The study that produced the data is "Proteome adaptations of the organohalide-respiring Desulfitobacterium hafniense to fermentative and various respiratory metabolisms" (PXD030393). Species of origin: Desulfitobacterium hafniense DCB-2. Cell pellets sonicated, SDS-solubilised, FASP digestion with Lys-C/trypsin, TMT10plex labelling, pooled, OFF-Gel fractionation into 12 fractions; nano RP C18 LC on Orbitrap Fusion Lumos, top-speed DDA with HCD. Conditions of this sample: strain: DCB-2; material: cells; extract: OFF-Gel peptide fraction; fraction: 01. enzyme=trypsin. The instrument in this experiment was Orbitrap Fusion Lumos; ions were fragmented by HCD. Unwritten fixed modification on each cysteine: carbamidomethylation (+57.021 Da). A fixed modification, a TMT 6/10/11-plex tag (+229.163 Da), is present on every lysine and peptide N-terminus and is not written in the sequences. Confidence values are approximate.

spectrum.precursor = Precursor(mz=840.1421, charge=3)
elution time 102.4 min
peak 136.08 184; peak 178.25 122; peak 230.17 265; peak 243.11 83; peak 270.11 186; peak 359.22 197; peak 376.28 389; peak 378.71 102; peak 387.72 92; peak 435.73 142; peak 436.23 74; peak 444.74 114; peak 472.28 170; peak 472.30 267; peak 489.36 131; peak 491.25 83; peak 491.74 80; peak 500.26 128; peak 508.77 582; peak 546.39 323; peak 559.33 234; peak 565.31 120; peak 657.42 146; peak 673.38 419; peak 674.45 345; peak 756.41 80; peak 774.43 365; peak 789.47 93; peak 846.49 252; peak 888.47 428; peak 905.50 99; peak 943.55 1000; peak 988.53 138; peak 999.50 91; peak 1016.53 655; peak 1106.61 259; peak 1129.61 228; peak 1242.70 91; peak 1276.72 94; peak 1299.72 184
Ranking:
  EISNTNQLLGIYPGDQGLK	99%
Elemental formula: C106[13C]8H186N26[15N]2O35 | Calculated mass: 2517.3844 Da | Explained intensity: 81% | Taxon: Desulfitobacterium hafniense | Precursor neutral mass: 2517.404 Da | Order taken from the database: none
What each peak is: 136.08 (immonium Y); 230.17 (whole tag); 243.11 (int(NQ)); 270.11 (int(PGD)); 359.22 (b1); 376.28 (y1); 472.28 (y7++); 472.30 (b2); 489.36 (y2); 546.39 (y3); 559.33 (b3); 657.42 (y4-NH3); 673.38 (b4); 674.45 (y4); 756.41 (b5-H2O); 774.43 (b5); 789.47 (y5); 846.49 (y6); 888.47 (b6); 943.55 (y7); 988.53 (a7); 999.50 (b7-NH3); 1016.53 (b7); 1106.61 (y8); 1129.61 (b8); 1242.70 (b9); 1276.72 (y10); 1299.72 (b10)